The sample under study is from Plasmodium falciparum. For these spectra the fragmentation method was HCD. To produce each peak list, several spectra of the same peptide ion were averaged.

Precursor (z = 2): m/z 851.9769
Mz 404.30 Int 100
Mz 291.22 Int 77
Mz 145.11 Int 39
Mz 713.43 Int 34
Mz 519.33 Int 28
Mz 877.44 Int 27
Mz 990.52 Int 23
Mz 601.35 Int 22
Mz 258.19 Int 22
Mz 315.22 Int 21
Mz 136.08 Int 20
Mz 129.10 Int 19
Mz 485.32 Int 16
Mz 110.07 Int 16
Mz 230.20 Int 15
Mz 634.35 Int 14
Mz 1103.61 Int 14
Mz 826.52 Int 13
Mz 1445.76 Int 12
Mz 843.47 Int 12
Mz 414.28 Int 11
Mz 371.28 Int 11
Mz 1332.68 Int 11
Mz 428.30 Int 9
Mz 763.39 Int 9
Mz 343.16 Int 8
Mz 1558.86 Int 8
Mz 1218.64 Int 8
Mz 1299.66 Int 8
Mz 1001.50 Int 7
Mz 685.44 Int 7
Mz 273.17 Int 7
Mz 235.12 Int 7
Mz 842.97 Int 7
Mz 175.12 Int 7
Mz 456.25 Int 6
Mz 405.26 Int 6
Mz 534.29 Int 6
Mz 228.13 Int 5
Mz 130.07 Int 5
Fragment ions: y1+ +K[+144.1021] = 291.22 | y2+ +I = 404.30 | y3+ +D = 519.33 | y4+ +D = 634.35 | y5+ +E = 763.39 | y6+ +N = 877.44 | y7+ +I = 990.52 | y8+ +I = 1103.61 | y9+ +D = 1218.64 | y10+ +N = 1332.68 | y11+ +L = 1445.76 | b1+ +[+144.1021]-I = 258.19 | b2+ +L = 371.28 | b3+ +N = 485.32 | b5+ +DI = 713.43 | b6+ +I = 826.52 | b10+ = 1299.66 | a1+ = 230.20 | a5+ = 685.44 | p-H2O++ = 842.97 | p-NH3++ = 843.47 | int. LN = 228.13 | int. LND = 343.16 | int. LNDI = 456.25 | tag ion = 145.11
Proposed sequence: [+144.1021]-ILNDIINEDDIK[+144.1021] [almost certain]
Mods: an iTRAQ 4-plex tag on the N-terminus and an iTRAQ 4-plex tag on K12
Molecular formula: C69[13C]6H127N17[15N]2O25
Share of listed intensity explained: 75%
Backbone bonds with an ion: 11 of 11